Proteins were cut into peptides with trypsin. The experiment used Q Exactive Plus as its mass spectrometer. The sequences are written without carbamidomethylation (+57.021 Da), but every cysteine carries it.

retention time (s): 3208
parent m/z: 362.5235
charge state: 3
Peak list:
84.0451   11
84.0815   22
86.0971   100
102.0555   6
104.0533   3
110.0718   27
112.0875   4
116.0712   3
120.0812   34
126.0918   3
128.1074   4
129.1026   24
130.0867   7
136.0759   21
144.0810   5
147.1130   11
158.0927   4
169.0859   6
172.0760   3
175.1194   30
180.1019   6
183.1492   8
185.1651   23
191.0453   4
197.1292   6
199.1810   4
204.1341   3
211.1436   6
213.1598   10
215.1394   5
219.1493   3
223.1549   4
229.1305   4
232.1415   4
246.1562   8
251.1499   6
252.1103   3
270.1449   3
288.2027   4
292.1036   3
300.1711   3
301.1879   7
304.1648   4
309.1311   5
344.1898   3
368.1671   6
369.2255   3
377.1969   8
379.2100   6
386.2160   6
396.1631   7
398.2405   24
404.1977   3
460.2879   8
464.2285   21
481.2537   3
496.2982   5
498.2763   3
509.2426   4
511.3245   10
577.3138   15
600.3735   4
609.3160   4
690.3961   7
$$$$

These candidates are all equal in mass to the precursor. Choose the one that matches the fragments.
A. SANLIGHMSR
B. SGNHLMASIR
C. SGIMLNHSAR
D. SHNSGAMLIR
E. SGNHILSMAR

Candidate E.

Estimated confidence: 0.98
Annotation:
175.12  y1
246.16  y2
377.20  y3
464.23  y4
577.31  y5
690.40  y6
396.16  b4
509.24  b5
158.09  y1-NH3
229.13  y2-NH3
368.17  a4
481.25  a5
309.13  int GNH
86.10  Imm-L/I
104.05  Imm-M
110.07  Imm-H
112.09  Imm-R-NH3